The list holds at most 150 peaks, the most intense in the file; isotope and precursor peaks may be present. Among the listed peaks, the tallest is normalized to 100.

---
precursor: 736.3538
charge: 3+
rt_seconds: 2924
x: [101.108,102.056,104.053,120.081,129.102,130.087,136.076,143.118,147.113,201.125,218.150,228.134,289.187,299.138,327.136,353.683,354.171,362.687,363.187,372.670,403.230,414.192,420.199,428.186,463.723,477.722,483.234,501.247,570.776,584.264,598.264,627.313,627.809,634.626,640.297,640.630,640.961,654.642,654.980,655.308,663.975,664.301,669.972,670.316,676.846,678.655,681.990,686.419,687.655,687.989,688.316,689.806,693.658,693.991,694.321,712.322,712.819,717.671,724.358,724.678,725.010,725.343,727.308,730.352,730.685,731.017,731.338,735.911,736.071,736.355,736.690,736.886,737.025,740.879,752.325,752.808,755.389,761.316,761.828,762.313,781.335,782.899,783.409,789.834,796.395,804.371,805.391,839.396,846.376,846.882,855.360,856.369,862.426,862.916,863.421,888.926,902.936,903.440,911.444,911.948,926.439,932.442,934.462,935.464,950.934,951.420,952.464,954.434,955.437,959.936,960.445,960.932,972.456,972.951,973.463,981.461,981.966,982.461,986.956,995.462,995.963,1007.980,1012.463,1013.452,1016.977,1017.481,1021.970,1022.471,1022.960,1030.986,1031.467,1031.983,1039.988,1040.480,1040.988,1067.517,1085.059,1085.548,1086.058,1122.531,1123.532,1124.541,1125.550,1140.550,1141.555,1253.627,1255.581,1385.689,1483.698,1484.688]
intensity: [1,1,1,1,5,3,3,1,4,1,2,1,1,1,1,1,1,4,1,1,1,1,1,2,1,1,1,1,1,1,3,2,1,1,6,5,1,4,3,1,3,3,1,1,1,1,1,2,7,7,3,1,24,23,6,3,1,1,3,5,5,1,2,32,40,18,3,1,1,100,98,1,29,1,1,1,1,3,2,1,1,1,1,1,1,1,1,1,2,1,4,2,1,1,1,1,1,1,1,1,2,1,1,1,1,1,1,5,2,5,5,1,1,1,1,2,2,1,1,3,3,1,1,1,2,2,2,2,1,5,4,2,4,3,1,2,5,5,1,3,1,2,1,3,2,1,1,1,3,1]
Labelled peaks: Imm-K (101.108) | Imm-E (102.056) | Imm-M (104.053) | y1-H2O (129.102) | y1-NH3 (130.087) | Imm-Y (136.076) | y1 (147.113) | y2-NH3 (201.125) | y2 (218.150) | int. QV (228.134) | y3 (289.187) | a2 (299.138) | b2 (327.136) | y4 (403.230) | y8 2+ (420.199) | b6 2+ (428.186) | b7 2+ (477.722) | b3 (483.234) | y11 2+ (570.776) | b4 (598.264) | y12 2+ (627.313) | y12 2+ isotope (627.809) | y13 2+ (676.846) | y7 (686.419) | b5 (727.308) | prec-H2O 3+ (730.352) | prec-H2O 3+ isotope (730.685) | prec-H2O 3+ 2nd isotope (731.017) | prec 3+ (736.355) | prec 3+ isotope (736.690) | prec 3+ 2nd isotope (737.025) | y14 2+ (740.879) | b12-H2O 2+ (752.325) | b12-NH3 2+ (752.808) | b12 2+ (761.316) | b13-NH3 2+ (781.335) | b13 2+ (789.834) | y15-H2O 2+ (796.395) | y15 2+ (805.391) | y8 (839.396) | b14 2+ (846.376) | b14 2+ isotope (846.882) | b6 (855.360) | b6 isotope (856.369) | y16 2+ (862.916) | y16 2+ isotope (863.421) | a7 (926.439) | y17-NH3 2+ (932.442) | y9-H2O (934.462) | y9-H2O isotope (935.464) | b16-H2O 2+ (950.934) | b16-NH3 2+ (951.420) | y9 (952.464) | b7 (954.434) | b7 isotope (955.437) | b16 2+ (959.936) | b16 2+ isotope (960.445) | b17-NH3 2+ (986.956) | b17 2+ (995.462) | b17 2+ isotope (995.963) | b18-H2O 2+ (1021.970) | b18-H2O 2+ isotope (1022.471) | b18 2+ (1030.986) | b8 (1067.517) | y11-H2O (1122.531) | y11-H2O isotope (1123.532) | b9 (1124.541) | b9 isotope (1125.550) | y11 (1140.550) | y11 isotope (1141.555) | y12 (1253.627) | b10 (1255.581)
Peptide candidates:
* YYRDEQVIGMIDGILNAAK with a calcium ion in place of two protons (+37.947 Da); the site is not settled - 0.90
Source protein: H(2)/formate:CoB-CoM heterodisulfide,ferredoxin reductase subunit A (hdrA, Q6LWL2)
Protein positions: 636-654
Organism: Methanococcus maripaludis
Precursor neutral mass: 2206.040 Da

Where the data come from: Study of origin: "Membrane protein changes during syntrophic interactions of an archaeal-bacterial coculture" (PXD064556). The study's record names Nitratidesulfovibrio vulgaris str. Hildenborough and Methanococcus maripaludis S2. Conditions of this sample: treatment: monoculture; material: whole cells; medium: CCMA medium, anaerobic, 37 °C; time: stationary phase. The sample was digested using trypsin. Setup: Orbitrap Exploris 480, HCD.